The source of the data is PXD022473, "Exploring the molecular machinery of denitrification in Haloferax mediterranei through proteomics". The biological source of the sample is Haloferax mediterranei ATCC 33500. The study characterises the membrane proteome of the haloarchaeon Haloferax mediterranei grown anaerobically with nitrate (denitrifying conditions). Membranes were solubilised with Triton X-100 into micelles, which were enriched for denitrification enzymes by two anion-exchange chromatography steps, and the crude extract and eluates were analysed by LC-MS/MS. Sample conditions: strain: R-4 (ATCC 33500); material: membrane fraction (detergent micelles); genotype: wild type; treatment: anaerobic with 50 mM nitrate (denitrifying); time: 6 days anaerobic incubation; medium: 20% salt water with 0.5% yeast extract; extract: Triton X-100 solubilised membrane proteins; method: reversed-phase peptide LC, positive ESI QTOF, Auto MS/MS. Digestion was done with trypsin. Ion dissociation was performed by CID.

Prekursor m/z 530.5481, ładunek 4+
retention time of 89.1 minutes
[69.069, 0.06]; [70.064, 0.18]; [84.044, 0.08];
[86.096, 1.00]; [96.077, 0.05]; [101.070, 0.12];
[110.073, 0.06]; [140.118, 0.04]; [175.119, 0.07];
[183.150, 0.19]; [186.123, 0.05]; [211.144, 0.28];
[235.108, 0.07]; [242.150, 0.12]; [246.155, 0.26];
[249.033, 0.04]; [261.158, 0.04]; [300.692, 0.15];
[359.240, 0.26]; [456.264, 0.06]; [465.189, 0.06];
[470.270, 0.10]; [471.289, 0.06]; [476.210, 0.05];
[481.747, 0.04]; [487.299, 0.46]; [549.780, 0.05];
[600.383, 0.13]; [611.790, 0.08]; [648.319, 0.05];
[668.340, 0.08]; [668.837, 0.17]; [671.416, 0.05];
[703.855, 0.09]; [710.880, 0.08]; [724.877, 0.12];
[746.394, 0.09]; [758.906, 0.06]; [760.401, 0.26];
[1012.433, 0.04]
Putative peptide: LPIFSGSGLPHNDLALQIAR
P(correct): 90%
Next best: none close
Mods: none | Theoretical neutral mass: 2118.1586 Da | Mass error: +2.2 ppm | Explained intensity: 78% | Bonds covered: 9 of 19 | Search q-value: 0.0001 | Protein match: A-type ATP synthase subunit B (atpB, I3R1D2) | Species: Haloferax mediterranei | Order not shown by the fragments: L1-P2, I3-F4, S5-D13
Assigned peaks: 175.119 = y(1), 246.155 = y(2), 359.240 = y(3), 487.299 = y(4), 600.383 = y(5), 300.692 = y(5)++, 671.416 = y(6), 211.144 = b(2), 471.289 = b(4), 668.340 = b(13)++, 724.877 = b(14)++, 760.401 = b(15)++, 470.270 = y(4)-NH3, 183.150 = a(2), 235.108 = internal FS, 242.150 = internal LQ, 261.158 = internal IF, 70.064 = immonium P, 84.044 = immonium Q-NH3, 86.096 = immonium L/I, 101.070 = immonium Q, 110.073 = immonium H